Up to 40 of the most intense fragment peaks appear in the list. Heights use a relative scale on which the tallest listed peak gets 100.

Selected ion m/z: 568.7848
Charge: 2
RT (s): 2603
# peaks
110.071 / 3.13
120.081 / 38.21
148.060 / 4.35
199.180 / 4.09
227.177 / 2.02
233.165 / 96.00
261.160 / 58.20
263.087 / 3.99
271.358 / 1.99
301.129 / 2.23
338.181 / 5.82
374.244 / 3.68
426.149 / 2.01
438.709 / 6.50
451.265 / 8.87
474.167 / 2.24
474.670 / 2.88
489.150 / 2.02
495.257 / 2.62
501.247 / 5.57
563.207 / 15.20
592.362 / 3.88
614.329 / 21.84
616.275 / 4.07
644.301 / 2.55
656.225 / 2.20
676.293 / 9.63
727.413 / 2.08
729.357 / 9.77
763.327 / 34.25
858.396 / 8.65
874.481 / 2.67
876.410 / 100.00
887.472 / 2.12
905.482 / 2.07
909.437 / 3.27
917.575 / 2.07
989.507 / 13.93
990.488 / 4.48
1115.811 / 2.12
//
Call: FLLSLHYDE 99%
Modified residues: none | Formula: C54H77N11O16 | Error: +0.1 ppm | Explained intensity: 86% | Bond coverage: 7 of 8
Ions assigned:
- 110.071: immonium H
- 120.081: immonium F
- 148.060: y1
- 199.180: internal LL-28
- 227.177: internal LL
- 233.165: a2
- 261.160: b2
- 263.087: y2
- 301.129: internal HY
- 338.181: internal SLH
- 374.244: b3
- 426.149: y3
- 438.709: y7(2+)
- 451.265: internal LSLH
- 495.257: b8(2+)
- 501.247: internal SLHY
- 563.207: y4
- 676.293: y5
- 763.327: y6
- 858.396: y7-18
- 874.481: b7
- 876.410: y7
- 989.507: b8

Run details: Conditions of this sample: run type: standard. Fragmented using HCD. Source: synthetic peptides.